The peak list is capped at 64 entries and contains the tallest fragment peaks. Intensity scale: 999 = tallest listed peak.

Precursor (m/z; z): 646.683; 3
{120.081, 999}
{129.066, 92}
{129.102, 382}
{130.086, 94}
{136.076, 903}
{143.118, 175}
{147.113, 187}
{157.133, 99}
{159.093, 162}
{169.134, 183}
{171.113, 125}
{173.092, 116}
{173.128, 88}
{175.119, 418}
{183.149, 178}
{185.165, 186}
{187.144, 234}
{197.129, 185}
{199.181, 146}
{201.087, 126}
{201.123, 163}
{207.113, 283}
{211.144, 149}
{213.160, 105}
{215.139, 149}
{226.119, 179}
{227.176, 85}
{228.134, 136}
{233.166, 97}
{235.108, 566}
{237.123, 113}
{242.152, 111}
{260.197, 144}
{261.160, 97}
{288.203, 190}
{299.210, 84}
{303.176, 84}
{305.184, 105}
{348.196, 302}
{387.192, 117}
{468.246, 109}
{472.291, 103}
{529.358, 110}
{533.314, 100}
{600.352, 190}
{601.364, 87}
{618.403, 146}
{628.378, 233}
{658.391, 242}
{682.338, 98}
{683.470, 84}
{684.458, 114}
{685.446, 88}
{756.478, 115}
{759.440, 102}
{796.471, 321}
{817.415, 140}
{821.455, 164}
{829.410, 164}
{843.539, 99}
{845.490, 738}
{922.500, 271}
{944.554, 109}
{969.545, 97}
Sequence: AAGQNLVQITLFDVYTGK (confidence 0.85); or anything else (confidence 0.15)
Modified residues: none
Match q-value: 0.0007
Assignments:
147.113 → y1
305.184 → y3
468.246 → y4
682.338 → y6
829.410 → y7
129.102 → y1-H2O
130.086 → y1-NH3
120.081 → Imm-F
136.076 → Imm-Y

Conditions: Proteolysis was carried out with trypsin. Fragment spectra were generated by HCD and measured on Q Exactive HF.